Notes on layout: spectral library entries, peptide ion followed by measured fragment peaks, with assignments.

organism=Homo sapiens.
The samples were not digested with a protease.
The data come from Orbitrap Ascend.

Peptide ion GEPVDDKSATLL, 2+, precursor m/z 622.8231
1058.572[100%] <y10>
862.454[23%] <y8>
927.483[23%]
909.467[15%]
169.134[12%] <PV-CO internal>
899.484[10%]
1243.714[8%]
982.446[8%] <b10-H2O>
1000.462[7%] <b10>
133.086[7%]
245.187[7%] <y2>
814.393[6%]
961.523[6%] <y9>
713.347[6%]
312.157[5%] <PVD internal>
605.338[5%]
159.077[5%] <a2>
197.129[4%] <PV internal>
618.275[4%]
398.696[4%]
129.102[4%]
357.178[4%]
747.428[4%] <y7>
187.072[4%] <b2>
520.786[4%] <y10-H2O^2>
141.066[4%]
883.457[3%]
239.150[3%]
195.123[3%]
796.382[3%]
833.434[3%]
215.139[3%] <TL internal>
118.123[3%]
553.277[2%]
473.247[2%]
187.144[2%] <TL-CO internal>
223.094[2%]
124.039[2%]
155.071[2%]
506.787[2%]
177.112[2%]
283.174[2%]
427.184[2%] <PVDD internal>
284.125[2%] <b3>
287.149[2%]
596.207[2%]
173.129[2%]
321.132[2%]
279.120[2%]
346.233[2%] <y3>
132.102[2%] <y1>
166.647[2%]
391.207[2%]
258.110[2%]
111.044[2%]
136.076[2%]
141.122[2%]
209.128[2%]
145.647[1%]
112.352[1%]
225.634[1%]
186.122[1%]
138.996[1%]
Chance of being right: 99%

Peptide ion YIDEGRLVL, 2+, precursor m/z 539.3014
801.447[100%] <y7>
249.160[49%] <a2>
136.076[28%] <Y immonium>
686.421[14%] <y6>
816.423[14%]
914.532[11%] <y8>
557.378[10%] <y5>
847.432[9%] <b7>
233.165[6%]
670.353[5%]
277.155[5%] <b2>
813.421[5%]
120.081[5%]
747.375[4%]
819.444[3%]
946.505[3%] <b8>
783.436[2%] <y7-H2O>
846.450[2%]
734.349[2%] <b6>
459.757[2%]
947.497[2%]
392.183[2%] <b3>
1076.662[2%]
630.357[2%]
132.102[2%] <y1>
458.199[2%] <DEGR internal>
979.528[2%]
642.357[1%]
784.423[1%] <y7-NH3>
833.428[1%]
851.427[1%]
762.406[1%]
811.431[1%]
918.510[1%] <a8>
684.371[1%]
668.406[1%] <y6-H2O>
600.311[1%]
129.102[1%]
517.273[1%]
688.365[1%]
699.376[1%]
Chance of being right: 99%

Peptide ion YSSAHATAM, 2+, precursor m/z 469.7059
136.076[100%] <Y immonium>
775.342[46%] <y8>
269.150[35%]
223.108[33%] <a2>
150.058[31%] <y1>
608.280[22%]
718.317[21%] <b7>
789.356[19%] <b8>
688.307[18%] <y7>
757.331[16%] <y8-H2O>
133.032[16%]
216.098[15%]
626.291[14%]
410.168[14%]
555.254[13%]
195.113[13%]
110.071[13%] <H immonium>
539.258[13%]
178.087[13%]
209.104[13%] <AH internal>
582.290[13%]
537.245[12%]
771.342[12%] <b8-H2O>
251.103[12%] <b2>
700.304[12%] <b7-H2O>
530.241[12%] <y5>
221.096[11%] <y2>
454.206[11%]
213.124[11%]
135.035[10%]
367.128[9%]
617.267[9%] <b6>
610.271[8%]
546.233[8%] <b5>
580.322[8%]
723.358[8%]
452.219[7%]
606.280[7%]
328.186[7%]
226.119[7%]
141.066[7%]
384.272[7%]
296.135[7%] <SAH internal>
119.049[7%]
520.738[7%]
383.167[6%] <SSAH internal>
485.234[6%]
518.237[6%] <a5>
546.640[6%]
438.198[6%]
129.102[5%]
147.077[5%]
127.087[5%]
228.050[4%]
198.672[4%]
129.066[4%]
181.097[4%]
207.937[4%]
173.092[4%] <AT internal>
163.962[4%]
Chance of being right: 99%

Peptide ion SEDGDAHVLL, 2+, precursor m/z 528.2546
189.087[100%] <a2>
839.427[88%] <y8>
595.247[66%]
217.082[54%] <b2>
708.330[46%]
496.180[27%]
171.077[21%]
126.055[20%]
712.257[20%] <b7>
811.323[20%] <b8>
924.408[15%] <b9>
120.081[13%]
724.399[12%] <y7>
154.050[12%]
480.220[11%]
780.427[9%]
132.102[9%] <y1>
332.109[8%] <b3>
552.351[8%] <y5>
1056.377[8%]
468.184[7%]
821.414[7%] <y8-H2O>
308.171[7%] <AHV internal>
406.165[7%] <b8^2>
136.076[7%]
593.302[7%]
187.108[6%]
567.254[6%]
706.281[6%]
245.186[6%] <y2>
129.102[5%]
110.071[5%] <H immonium>
481.314[5%] <y4>
185.165[5%]
113.060[5%]
1017.997[5%]
635.200[5%]
366.215[5%]
540.323[4%]
950.459[4%] <y9-H2O>
199.071[4%] <b2-H2O>
135.027[4%]
926.546[4%]
463.149[4%]
577.238[4%]
680.338[4%]
144.065[4%]
233.165[4%]
237.134[4%] <HV internal>
426.273[3%]
504.183[3%]
388.156[3%]
209.140[3%] <HV-CO internal>
449.209[3%]
429.631[3%]
447.143[3%]
157.134[3%]
229.155[3%]
153.066[3%]
147.092[3%]
392.169[3%]
337.348[3%]
170.045[3%]
340.113[3%]
293.628[3%]
201.123[3%]
163.286[3%]
178.902[2%]
160.580[2%]
141.846[2%]
357.131[1%]
Chance of being right: 99%

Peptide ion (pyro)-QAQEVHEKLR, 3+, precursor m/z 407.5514
1021.544[100%] <y8-NH3>
682.400[59%] <y5>
815.250[51%]
155.082[27%] <a2>
781.467[27%] <y6>
364.197[24%]
892.500[24%] <y7-H2O>
910.511[22%] <y7>
545.342[21%] <y4>
1003.532[20%]
110.071[14%] <H immonium>
813.374[12%]
727.201[12%]
183.077[10%] <b2>
416.298[9%] <y3>
365.110[9%]
307.133[8%]
401.179[8%]
341.188[8%]
351.207[7%]
136.076[7%]
288.203[7%] <y2>
175.119[7%] <y1>
348.162[6%]
363.106[6%]
311.136[6%] <b3>
340.858[6%]
129.102[5%]
327.140[5%]
477.207[5%]
201.124[4%]
693.280[4%]
135.035[4%]
1113.243[4%]
398.233[3%]
449.216[3%]
501.780[3%]
127.087[3%]
363.837[3%]
125.000[3%]
320.075[3%]
402.213[3%]
298.172[3%]
606.250[3%]
527.520[3%]
241.082[3%]
200.140[3%] <y3-NH3^2>
210.904[2%]
120.081[2%]
335.182[2%]
349.127[2%]
133.086[2%]
421.610[2%]
213.088[2%]
347.168[2%]
268.626[2%]
200.104[2%] <AQ internal>
233.894[2%]
110.060[2%]
126.592[2%]
121.478[2%]
118.964[2%]
391.741[2%]
456.262[1%]
Chance of being right: 99%